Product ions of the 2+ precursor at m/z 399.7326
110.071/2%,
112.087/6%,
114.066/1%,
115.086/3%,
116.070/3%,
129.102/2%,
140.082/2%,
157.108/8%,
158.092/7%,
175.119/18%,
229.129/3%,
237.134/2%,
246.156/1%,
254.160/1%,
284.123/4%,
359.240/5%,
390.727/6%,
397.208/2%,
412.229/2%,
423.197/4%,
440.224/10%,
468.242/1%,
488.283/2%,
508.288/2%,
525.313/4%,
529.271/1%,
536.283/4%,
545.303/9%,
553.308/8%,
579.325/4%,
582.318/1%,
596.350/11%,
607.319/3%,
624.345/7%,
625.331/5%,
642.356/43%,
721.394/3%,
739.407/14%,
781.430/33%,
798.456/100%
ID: RPGELAR 99%
PTMs: none | Elemental formula: C33H59N13O10 | Theoretical neutral mass: 797.4508 Da | Mass error: -0.2 ppm | Bond coverage: 6 of 6 | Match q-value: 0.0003 | Residues whose order the peaks leave open: none
Fragment assignments: 798.456 = prec, 642.356 = y6, 175.119 = y1, 596.350 = a6, 440.224 = b4, 545.303 = y5, 553.308 = b5, 157.108 = y1-H2O, 158.092 = y1-NH3, 624.345 = b6, 112.087 = Imm-R-NH3, 390.727 = prec-H2O²⁺, 625.331 = y6-NH3, 359.240 = y3, 423.197 = b4-NH3, 525.313 = a5, 284.123 = internal PGE, 536.283 = b5-NH3, 607.319 = b6-NH3, 229.129 = y2-NH3, 397.208 = internal PGEL, 237.134 = b2-NH3, 412.229 = a4, 488.283 = y4, 254.160 = b2, 246.156 = y2, 468.242 = internal PGELA

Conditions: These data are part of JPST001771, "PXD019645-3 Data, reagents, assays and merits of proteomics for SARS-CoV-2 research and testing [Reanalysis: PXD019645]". Enzymatic digestion was performed using trypsin. Tandem mass spectra were obtained on Orbitrap Fusion Lumos.